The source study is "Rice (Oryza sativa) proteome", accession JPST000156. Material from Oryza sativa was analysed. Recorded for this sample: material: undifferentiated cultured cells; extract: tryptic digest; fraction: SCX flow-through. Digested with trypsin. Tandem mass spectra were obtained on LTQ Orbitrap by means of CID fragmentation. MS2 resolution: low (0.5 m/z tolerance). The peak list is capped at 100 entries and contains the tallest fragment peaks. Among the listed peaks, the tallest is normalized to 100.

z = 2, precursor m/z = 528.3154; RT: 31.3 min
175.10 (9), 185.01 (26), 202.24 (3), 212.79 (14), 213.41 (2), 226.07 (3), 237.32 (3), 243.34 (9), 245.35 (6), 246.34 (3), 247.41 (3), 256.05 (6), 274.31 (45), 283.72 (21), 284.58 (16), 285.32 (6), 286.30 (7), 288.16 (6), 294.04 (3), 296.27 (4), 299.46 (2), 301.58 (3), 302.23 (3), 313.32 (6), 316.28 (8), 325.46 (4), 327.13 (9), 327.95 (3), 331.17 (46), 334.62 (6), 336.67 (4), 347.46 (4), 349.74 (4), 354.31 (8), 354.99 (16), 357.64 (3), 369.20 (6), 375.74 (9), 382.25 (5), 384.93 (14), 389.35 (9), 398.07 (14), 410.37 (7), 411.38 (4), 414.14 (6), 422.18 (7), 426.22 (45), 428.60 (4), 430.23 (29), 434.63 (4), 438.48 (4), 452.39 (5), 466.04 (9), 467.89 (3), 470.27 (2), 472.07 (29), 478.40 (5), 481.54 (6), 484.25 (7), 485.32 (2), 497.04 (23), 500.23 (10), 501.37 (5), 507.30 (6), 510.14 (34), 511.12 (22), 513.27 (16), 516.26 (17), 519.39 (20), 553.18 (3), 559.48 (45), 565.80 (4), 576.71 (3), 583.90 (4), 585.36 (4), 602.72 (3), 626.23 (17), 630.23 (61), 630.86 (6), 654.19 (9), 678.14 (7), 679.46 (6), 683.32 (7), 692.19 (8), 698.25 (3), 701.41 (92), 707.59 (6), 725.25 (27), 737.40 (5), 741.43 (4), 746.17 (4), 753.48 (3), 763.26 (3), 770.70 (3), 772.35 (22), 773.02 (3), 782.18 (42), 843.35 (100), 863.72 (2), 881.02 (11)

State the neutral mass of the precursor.
Take the m/z, subtract 1.00728, multiply what remains by 2, and you get 1054.616 Da.

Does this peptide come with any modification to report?
No modification to report.

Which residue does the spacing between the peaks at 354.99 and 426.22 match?
The residue matching the gap of 71.23 is alanine (A), residue mass 71.04.

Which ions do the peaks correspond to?
175.10: y(1) +R | 274.31: y(2) +V | 331.17: y(3) +G | 430.23: y(4) +V | 559.48: y(5) +E | 630.23: y(6) +A | 701.41: y(7) +A | 772.35: y(8) +A | 843.35: y(9) +A | 354.99: b(4) | 426.22: b(5) +A | 497.04: b(6) +A | 626.23: b(7) +E | 725.25: b(8) +V | 782.18: b(9) +G | 683.32: y(7)-H2O | 185.01: a(2) | 327.13: a(4) | 519.39: prec-H2O^2

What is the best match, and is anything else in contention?
VLAAAAEVGVR
Probability correct: 99%

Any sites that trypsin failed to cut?
No missed cleavages.

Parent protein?
hydroxyacylglutathione hydrolase (Os03g0332400, B9F8A3), residues 36 to 46.

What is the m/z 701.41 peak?
m/z 701.41 corresponds to y(7), i.e. the last 7 residues (AAEVGVR), charge 1+.